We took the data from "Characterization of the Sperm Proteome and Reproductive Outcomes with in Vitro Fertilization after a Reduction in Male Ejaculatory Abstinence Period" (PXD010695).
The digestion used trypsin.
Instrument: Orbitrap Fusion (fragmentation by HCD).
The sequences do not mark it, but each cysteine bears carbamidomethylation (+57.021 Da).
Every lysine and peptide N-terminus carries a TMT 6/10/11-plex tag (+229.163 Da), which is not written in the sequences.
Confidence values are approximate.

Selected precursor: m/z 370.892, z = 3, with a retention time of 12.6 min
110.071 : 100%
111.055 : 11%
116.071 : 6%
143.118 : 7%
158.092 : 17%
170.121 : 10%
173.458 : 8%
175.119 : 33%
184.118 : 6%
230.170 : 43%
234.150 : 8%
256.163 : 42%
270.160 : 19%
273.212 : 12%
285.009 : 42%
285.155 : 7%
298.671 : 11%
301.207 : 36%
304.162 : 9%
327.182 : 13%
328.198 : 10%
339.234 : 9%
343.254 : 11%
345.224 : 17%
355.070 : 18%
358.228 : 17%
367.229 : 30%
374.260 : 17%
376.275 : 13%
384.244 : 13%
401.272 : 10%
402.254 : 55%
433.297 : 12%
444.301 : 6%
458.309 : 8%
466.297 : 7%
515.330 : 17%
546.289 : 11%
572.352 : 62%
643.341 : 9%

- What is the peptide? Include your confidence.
  ATHGGLGLR, probability 99%

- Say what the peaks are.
  imm H	110.07
y1-NH3	158.09
y1	175.12
intact tag	230.17
b3²⁺	270.16
a1	273.21
internal-GGLG	285.16
b4²⁺	298.67
b1	301.21
b5²⁺	327.18
y3-NH3	328.20
y3	345.22
a2	374.26
b2-H2O	384.24
b2	402.25
y4	458.31
y5	515.33
y6	572.35

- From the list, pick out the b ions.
  b1, b2, b3, b4 and b5.

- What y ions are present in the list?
  y1, y3, y4, y5 and y6.